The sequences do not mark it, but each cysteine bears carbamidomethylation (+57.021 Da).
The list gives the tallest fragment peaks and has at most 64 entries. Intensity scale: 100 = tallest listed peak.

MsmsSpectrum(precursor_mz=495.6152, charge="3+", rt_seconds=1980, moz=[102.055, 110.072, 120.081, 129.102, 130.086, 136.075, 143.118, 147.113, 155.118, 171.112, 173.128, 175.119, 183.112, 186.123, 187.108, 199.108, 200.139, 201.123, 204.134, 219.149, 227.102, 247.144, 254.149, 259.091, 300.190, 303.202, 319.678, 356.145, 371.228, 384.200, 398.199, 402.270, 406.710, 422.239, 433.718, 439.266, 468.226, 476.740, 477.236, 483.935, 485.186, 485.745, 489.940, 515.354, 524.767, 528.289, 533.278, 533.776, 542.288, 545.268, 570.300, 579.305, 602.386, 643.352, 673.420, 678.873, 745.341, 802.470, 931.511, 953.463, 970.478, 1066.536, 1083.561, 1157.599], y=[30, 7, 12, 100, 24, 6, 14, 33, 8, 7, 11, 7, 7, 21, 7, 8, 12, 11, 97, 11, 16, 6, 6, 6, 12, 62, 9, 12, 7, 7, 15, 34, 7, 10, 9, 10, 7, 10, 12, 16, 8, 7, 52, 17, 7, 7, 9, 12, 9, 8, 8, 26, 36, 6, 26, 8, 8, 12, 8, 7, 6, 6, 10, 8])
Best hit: KAKPEEEASLVVGK
How sure: high
Elemental formula: C65H113N17O22; Calculated mass: 1483.8246 Da; Precursor mass error: -0.6 ppm; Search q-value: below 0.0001; Source protein: E1 ubiquitin-activating enzyme (AXG93_421s1070, A0A176VKI0); Protein's organism: Marchantia polymorpha; Residues the ladder does not order: P4-E5
Annotated peaks: 102.055 -> imm. E, 129.102 -> y1-18, 130.086 -> y1-17, 147.113 -> y1, 173.128 -> internal SL-28, 183.112 -> b2-17, 186.123 -> y2-18, 187.108 -> y2-17, 199.108 -> internal PE-28, 200.139 -> b2, 201.123 -> internal SL, 204.134 -> y2, 227.102 -> internal PE, 259.091 -> internal EE, 300.190 -> internal SLV, 303.202 -> y3, 356.145 -> internal PEE, 371.228 -> internal ASLV, 398.199 -> b7-17^2+, 402.270 -> y4, 406.710 -> b7^2+, 433.718 -> b8-17^2+, 476.740 -> b9-18^2+, 477.236 -> b9-17^2+, 485.186 -> internal PEEE, 485.745 -> b9^2+, 489.940 -> parent-17^3+, 515.354 -> y5, 533.278 -> b10-18^2+, 533.776 -> b10-17^2+, 542.288 -> b10^2+, 570.300 -> y11-18^2+, 579.305 -> y11^2+, 602.386 -> y6, 643.352 -> y12^2+, 673.420 -> y7, 678.873 -> y13^2+, 802.470 -> y8, 931.511 -> y9, 953.463 -> b9-17, 970.478 -> b9, 1066.536 -> b10-17, 1083.561 -> b10, 1157.599 -> y11

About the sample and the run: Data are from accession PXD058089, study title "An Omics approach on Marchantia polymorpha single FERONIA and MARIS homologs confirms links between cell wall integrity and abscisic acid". Taxon: Marchantia polymorpha. Sample details: run type: fraction series; material: thallus with rhizoids; pooled conditions: Tak-1, Tak-2, Mpfer-1, Mpmri-1; extract: strong cation exchange fractionation; fraction: SCX fraction 8. Proteolysis was carried out with trypsin. Fragmentation was carried out by HCD, with Q Exactive Plus as the instrument.